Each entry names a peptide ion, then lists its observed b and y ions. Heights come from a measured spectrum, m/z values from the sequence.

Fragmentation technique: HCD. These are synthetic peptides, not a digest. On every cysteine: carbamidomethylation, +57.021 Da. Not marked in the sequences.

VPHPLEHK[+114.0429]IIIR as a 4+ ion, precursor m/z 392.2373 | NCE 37
175.119; 669 y1 | 197.128; 40 b2 | 288.203; 400 y2 | 334.187; 50 b3 | 378.758; 30 y5++ |
401.287; 669 y3 | 447.288; 460 y6++ | 457.274; 30 y10+++ | 511.809; 100 y7++ | 514.371; 999 y4 |
568.351; 180 y8++ | 616.877; 509 y9++ | 756.509; 769 y5 | 893.568; 589 y6 | 1022.611; 649 y7 |
1135.695; 250 y8 | 1232.747; 50 y9

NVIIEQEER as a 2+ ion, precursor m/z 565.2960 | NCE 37
175.119; 400 y1 | 214.119; 619 b2 | 304.162; 130 y2 | 327.203; 180 b3 | 433.204; 60 y3 |
561.263; 270 y4 | 690.305; 529 y5 | 803.389; 929 y6 | 916.473; 999 y7 | 1015.542; 20 y8

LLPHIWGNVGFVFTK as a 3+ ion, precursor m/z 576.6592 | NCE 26
147.113; 20 y1 | 227.175; 290 b2 | 248.160; 60 y2 | 321.186; 30 y5++ | 349.697; 10 y6++ |
395.229; 120 y3 | 399.231; 40 y7++ | 461.287; 20 b4 | 466.261; 60 b8++ | 494.297; 140 y4 |
515.795; 40 b9++ | 544.306; 10 b10++ | 574.371; 50 b5 | 641.366; 120 y5 | 698.387; 749 y6 |
702.875; 60 y12++ | 751.401; 999 y13++ | 760.450; 20 b6 | 797.456; 60 y7 | 807.943; 60 y14++ |
817.472; 50 b7 | 911.499; 30 y8 | 931.515; 280 b8 | 968.520; 50 y9 | 1030.583; 20 b9 |
1087.605; 20 b10 | 1154.599; 90 y10 | 1267.683; 60 y11

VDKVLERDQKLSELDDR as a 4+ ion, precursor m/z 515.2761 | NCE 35
175.119; 999 y1 | 215.103; 120 b2 | 259.632; 30 y4++ | 290.146; 460 y2 | 343.198; 150 b3 |
405.173; 320 y3 | 442.266; 110 b4 | 488.259; 60 y8++ | 518.257; 390 y4 | 539.613; 70 y13+++ |
552.288; 40 y9++ | 572.636; 110 y14+++ | 606.341; 40 b10++ | 615.334; 200 y15+++ | 647.299; 240 y5 |
653.676; 210 y16+++ | 687.852; 70 y11++ | 706.399; 170 b12++ | 734.332; 709 y6 | 752.374; 130 y12++ |
808.916; 470 y13++ | 847.416; 240 y7 | 858.450; 320 y14++ | 1103.569; 20 y9

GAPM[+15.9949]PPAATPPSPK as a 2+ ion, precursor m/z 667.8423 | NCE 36
147.113; 30 y1 | 226.119; 90 b3 | 244.166; 160 y2 | 331.198; 30 y3 | 373.154; 50 b4 |
428.250; 40 y4 | 433.243; 160 y9++ | 481.769; 529 y10++ | 525.303; 649 y5 | 555.287; 20 y11++ |
603.813; 30 y12++ | 626.351; 90 y6 | 697.388; 60 y7 | 768.425; 70 y8 | 865.478; 240 y9 |
962.531; 999 y10

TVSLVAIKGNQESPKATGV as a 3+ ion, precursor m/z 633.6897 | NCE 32
118.086; 20 y1 | 175.108; 60 y2 | 201.123; 999 b2 | 276.155; 50 y3 | 288.155; 260 b3 |
347.193; 30 y4 | 401.239; 70 b4 | 475.287; 40 y5 | 500.308; 20 b5 | 572.340; 320 y6 |
608.320; 210 y12++ | 659.372; 150 y7 | 664.862; 140 y13++ | 700.381; 340 y14++ | 712.891; 50 b14++ |
749.915; 280 y15++ | 788.415; 50 y8 | 806.457; 70 y16++ | 849.973; 460 y17++ | 916.473; 20 y9 |
1030.516; 30 y10 | 1087.538; 180 y11 | 1215.633; 120 y12 | 1328.717; 30 y13 | 1399.754; 30 y14

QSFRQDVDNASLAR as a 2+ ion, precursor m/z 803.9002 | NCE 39
175.119; 999 y1 | 216.098; 170 b2 | 246.156; 160 y2 | 359.240; 90 y3 | 363.166; 50 b3 |
431.214; 20 b7++ | 446.272; 140 y4 | 488.728; 50 b8++ | 517.309; 140 y5 | 519.267; 150 b4 |
545.749; 90 b9++ | 581.268; 60 b10++ | 622.821; 30 y11++ | 631.352; 999 y6 | 647.326; 40 b5 |
696.355; 50 y12++ | 739.871; 20 y13++ | 746.379; 280 y7 | 762.353; 500 b6 | 845.448; 490 y8 |
861.421; 70 b7 | 960.474; 360 y9 | 976.448; 549 b8 | 1088.533; 220 y10 | 1090.491; 90 b9 |
1161.528; 40 b10 | 1248.560; 90 b11 | 1361.644; 20 b12 | 1432.682; 30 b13

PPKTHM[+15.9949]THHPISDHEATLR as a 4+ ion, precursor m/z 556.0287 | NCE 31
175.119; 240 y1 | 288.203; 50 y2 | 323.208; 30 b3 | 363.698; 350 y6++ | 380.200; 30 y10+++ |
389.251; 210 y3 | 421.212; 40 y7++ | 424.255; 20 b4 | 425.886; 130 y11+++ | 460.288; 769 y4 |
464.728; 220 y8++ | 471.573; 40 y12+++ | 473.732; 100 b8++ | 499.242; 30 b13+++ | 505.255; 50 y13+++ |
521.270; 90 y9++ | 542.261; 190 b9++ | 544.928; 100 b14+++ | 569.796; 999 y10++ | 587.942; 50 b15+++ |
589.330; 589 y5 | 599.953; 50 y15+++ | 633.636; 100 y16+++ | 638.326; 150 y11++ | 676.334; 120 y17+++ |
690.846; 30 b12++ | 706.855; 40 y12++ | 708.350; 40 b6 | 708.685; 180 y18+++ | 726.389; 250 y6 |
748.359; 250 b13++ | 757.379; 30 y13++ | 830.897; 50 y14++ | 841.416; 70 y7 | 899.426; 40 y15++ |
928.448; 310 y8 | 946.456; 60 b8 | 949.950; 60 y16++ | 1041.532; 60 y9

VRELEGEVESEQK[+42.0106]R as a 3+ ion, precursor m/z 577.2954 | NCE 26
175.119; 80 y1 | 237.145; 20 y3++ | 256.177; 10 b2 | 301.666; 20 y4++ | 342.687; 20 b6++ |
345.182; 110 y5++ | 345.224; 90 y2 | 385.219; 10 b3 | 407.209; 140 b7++ | 409.704; 50 y6++ |
456.743; 70 b8++ | 459.238; 70 y7++ | 473.283; 250 y3 | 498.303; 50 b4 | 521.264; 40 b9++ |
564.780; 20 b10++ | 602.326; 220 y4 | 627.346; 170 b5 | 684.367; 110 b6 | 689.358; 769 y5 |
778.384; 10 b13++ | 813.410; 999 b7 | 818.400; 529 y6 | 912.479; 360 b8 | 917.469; 80 y7 |
1041.521; 140 b9 | 1128.553; 20 b10

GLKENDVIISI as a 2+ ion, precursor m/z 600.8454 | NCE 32
132.102; 390 y1 | 171.113; 20 b2 | 219.134; 999 y2 | 299.208; 30 b3 | 332.218; 100 y3 |
378.698; 50 b7++ | 428.250; 70 b4 | 435.240; 10 b8++ | 491.782; 10 b9++ | 535.298; 20 b10++ |
542.293; 40 b5 | 657.320; 270 b6 | 756.389; 539 b7 | 869.473; 619 b8 | 982.557; 130 b9 |
1069.589; 20 b10

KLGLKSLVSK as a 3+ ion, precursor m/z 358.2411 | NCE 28
147.113; 375 y1 | 223.652; 42 y4++ | 234.145; 999 y2 | 242.186; 104 b2 | 267.168; 42 y5++ |
299.208; 83 b3 | 314.213; 42 b6++ | 331.216; 125 y6++ | 333.213; 666 y3 | 370.755; 21 b7++ |
387.758; 62 y7++ | 412.292; 167 b4 | 416.269; 479 y8++ | 446.297; 208 y4 | 463.805; 83 b9++ |
472.811; 500 y9++ | 533.329; 479 y5 | 540.387; 83 b5 | 627.419; 21 b6 | 661.424; 146 y6 |
831.530; 62 y8